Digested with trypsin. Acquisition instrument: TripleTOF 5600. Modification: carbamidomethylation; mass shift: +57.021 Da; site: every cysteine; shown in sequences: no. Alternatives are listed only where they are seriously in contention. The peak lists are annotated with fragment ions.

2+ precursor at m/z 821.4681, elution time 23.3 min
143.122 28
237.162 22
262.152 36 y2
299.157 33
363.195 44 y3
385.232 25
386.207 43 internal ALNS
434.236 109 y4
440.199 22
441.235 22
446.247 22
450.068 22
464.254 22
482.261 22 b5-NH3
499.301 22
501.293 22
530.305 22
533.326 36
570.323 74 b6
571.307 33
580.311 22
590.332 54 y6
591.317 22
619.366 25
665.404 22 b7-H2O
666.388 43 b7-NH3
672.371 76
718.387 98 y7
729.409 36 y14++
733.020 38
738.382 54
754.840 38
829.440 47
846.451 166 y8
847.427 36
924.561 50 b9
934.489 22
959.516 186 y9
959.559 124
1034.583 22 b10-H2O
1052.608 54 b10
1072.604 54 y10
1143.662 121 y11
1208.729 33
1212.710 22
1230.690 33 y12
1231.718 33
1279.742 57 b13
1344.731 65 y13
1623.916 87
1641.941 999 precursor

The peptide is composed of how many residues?
The peptide is 16 residues long.

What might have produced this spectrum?
LALNSALLQQGVATSR (99%)

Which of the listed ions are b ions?
b6, b9, b10 and b13.

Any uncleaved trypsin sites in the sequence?
None.

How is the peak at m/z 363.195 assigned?
The peak at m/z 363.195 is assigned to y3, which represents the last 3 residues (TSR), charge 1+.

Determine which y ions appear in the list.
y2, y3, y4, y6, y7, y8, y9, y10, y11, y12, y13 and y14.